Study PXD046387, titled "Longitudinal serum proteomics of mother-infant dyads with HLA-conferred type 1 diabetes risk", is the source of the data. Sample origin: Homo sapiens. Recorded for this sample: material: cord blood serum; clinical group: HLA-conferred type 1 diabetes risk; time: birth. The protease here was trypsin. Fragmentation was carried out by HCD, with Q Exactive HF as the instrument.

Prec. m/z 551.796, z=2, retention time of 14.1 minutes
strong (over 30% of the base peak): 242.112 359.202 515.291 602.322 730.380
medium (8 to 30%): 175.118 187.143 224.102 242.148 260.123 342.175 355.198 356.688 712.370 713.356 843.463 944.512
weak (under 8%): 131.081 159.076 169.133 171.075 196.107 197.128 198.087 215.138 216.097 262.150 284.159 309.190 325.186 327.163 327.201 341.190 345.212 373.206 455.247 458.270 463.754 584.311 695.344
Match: ASTLQSGVPSR [high]
Calculated mass: 1101.5778 Da
Intensity explained: 92%
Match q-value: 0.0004
Precursor neutral mass: 1101.577 Da
Peptide ends: one end was not made by the enzyme
Peak labels:
175.118  y1
262.150  y2
359.202  y3
458.270  y4
515.291  y5
602.322  y6
730.380  y7
843.463  y8
944.512  y9
159.076  b2
260.123  b3
373.206  b4
341.190  y3-H2O
342.175  y3-NH3
584.311  y6-H2O
712.370  y7-H2O
713.356  y7-NH3
356.688  y7-H2O++
463.754  y9-H2O++
242.112  b3-H2O
355.198  b4-H2O
131.081  a2
345.212  a4
169.133  internal-VP-CO
187.143  internal-TL-CO
197.128  internal-VP
198.087  internal-QS-H2O
215.138  internal-TL
216.097  internal-QS
242.148  internal-LQ
284.159  internal-VPS